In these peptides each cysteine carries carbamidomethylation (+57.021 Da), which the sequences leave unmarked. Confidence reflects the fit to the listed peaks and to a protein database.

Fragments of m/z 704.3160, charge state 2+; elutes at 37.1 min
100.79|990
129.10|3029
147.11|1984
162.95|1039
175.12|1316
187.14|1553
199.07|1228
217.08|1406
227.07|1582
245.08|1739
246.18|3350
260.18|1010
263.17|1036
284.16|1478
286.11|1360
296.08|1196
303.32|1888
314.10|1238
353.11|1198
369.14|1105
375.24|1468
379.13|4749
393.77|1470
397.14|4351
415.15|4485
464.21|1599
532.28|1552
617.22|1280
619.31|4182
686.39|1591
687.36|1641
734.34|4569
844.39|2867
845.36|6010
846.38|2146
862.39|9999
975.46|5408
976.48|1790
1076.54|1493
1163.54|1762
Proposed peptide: EDSTIQDSNGDVK
Reliability: 99%
Formula: C55H90N16O27
Monoisotopic mass: 1406.6161 Da
Bond coverage: 9 of 12
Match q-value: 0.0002
Order not fixed by the main ion series: E1-D2, N9-D11
Fragment assignments: y8 = 862.39; y8-NH3 = 845.36; y9 = 975.46; y7 = 734.34; b4-H2O = 415.15; y6 = 619.31; y2 = 246.18; y1-H2O = 129.10; y8-H2O = 844.39; y1 = 147.11; y11 = 1163.54; b2 = 245.08; b2-H2O = 227.07; y5 = 532.28; y10 = 1076.54; a2 = 217.08; b3-H2O = 314.10

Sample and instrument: Proteins were proteolysed with trypsin. Spectra were acquired by HCD fragmentation.